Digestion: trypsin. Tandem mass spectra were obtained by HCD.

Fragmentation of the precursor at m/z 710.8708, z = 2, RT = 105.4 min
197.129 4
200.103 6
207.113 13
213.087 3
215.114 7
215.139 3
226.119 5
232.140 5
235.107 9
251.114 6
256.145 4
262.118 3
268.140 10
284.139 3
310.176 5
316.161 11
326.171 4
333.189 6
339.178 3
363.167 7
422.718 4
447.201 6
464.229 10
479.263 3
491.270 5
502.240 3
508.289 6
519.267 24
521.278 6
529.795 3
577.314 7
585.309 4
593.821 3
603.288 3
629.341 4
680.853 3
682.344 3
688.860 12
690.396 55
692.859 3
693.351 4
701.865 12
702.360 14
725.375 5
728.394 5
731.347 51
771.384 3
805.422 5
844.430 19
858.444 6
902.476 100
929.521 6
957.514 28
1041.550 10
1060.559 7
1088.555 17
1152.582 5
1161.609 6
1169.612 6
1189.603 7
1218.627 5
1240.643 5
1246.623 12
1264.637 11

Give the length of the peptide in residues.
It has 12 residues.

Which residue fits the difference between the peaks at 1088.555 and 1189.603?
Measured gap 101.048 versus residue mass 101.048: a match to threonine (T).

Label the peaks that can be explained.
{"232.140": "y2", "333.189": "y3", "464.229": "y4", "577.314": "y5", "690.396": "y6", "805.422": "y7", "902.476": "y8", "529.795": "y9²⁺", "593.821": "y10²⁺", "629.341": "y11²⁺", "235.107": "b2", "363.167": "b3", "519.267": "b4", "731.347": "b6", "844.430": "b7", "422.718": "b7²⁺", "957.514": "b8", "479.263": "b8²⁺", "1088.555": "b9", "1189.603": "b10", "1246.623": "b11", "215.114": "y2-NH3", "316.161": "y3-NH3", "447.201": "y4-NH3", "1041.550": "y9-NH3", "521.278": "y9-NH3²⁺", "1169.612": "y10-NH3", "585.309": "y10-NH3²⁺", "1240.643": "y11-NH3", "502.240": "b4-NH3", "207.113": "a2", "491.270": "a4", "929.521": "a8", "1060.559": "a9", "1161.609": "a10", "1218.627": "a11", "701.865": "precursor-H2O²⁺", "702.360": "precursor-NH3²⁺", "200.103": "internal AQ", "213.087": "internal PD", "326.171": "internal PDL"}

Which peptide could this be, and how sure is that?
- YAQRPDLIMTGR, 99%